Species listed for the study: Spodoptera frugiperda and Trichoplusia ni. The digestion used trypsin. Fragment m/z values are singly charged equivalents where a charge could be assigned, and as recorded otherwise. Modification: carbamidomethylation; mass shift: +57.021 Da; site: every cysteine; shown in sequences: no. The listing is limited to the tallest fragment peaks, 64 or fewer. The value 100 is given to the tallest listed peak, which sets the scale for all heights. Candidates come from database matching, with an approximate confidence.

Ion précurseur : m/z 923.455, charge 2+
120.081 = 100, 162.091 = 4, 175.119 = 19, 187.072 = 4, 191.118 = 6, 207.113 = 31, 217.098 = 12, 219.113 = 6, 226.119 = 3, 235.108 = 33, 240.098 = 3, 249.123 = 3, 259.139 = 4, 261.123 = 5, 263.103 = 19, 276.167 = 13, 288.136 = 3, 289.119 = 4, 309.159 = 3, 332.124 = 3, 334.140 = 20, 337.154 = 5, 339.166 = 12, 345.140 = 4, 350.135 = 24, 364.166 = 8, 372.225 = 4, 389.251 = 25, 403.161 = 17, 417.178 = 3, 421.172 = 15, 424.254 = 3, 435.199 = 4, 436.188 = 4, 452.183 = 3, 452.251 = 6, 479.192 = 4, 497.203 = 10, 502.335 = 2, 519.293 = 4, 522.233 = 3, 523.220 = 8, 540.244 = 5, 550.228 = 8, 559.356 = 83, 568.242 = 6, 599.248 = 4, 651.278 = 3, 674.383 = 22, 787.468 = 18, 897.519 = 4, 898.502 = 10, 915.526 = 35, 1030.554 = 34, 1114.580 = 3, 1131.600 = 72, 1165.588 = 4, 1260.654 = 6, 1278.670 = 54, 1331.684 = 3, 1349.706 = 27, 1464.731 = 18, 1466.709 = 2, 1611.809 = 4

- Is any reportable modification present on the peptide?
  Nope.

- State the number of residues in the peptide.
  The peptide has 16 residues.

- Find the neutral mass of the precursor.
  1844.895 Da, calculated as (m/z − 1.00728) × 2.

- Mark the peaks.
  175.119: y1
276.167: y2
389.251: y3
502.335: y4
559.356: y5
674.383: y6
787.468: y7
915.526: y8
1030.554: y9
1131.600: y10
1278.670: y11
1349.706: y12
1464.731: y13
1611.809: y14
235.108: b2
497.203: b4
568.242: b5
259.139: y2-NH3
372.225: y3-NH3
897.519: y8-H2O
898.502: y8-NH3
1114.580: y10-NH3
1260.654: y11-H2O
1331.684: y12-H2O
217.098: b2-H2O
364.166: b3-H2O
479.192: b4-H2O
550.228: b5-H2O
207.113: a2
540.244: a5
187.072: internal DA
191.118: internal AF-CO
219.113: internal AF
249.123: internal FT
263.103: internal FD
332.124: internal SFD-H2O
334.140: internal FDA
345.140: internal TDQ
350.135: internal SFD
421.172: internal SFDA
120.081: imm(F)

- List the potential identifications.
  FSFDAFTDQLDGILTR (almost certain)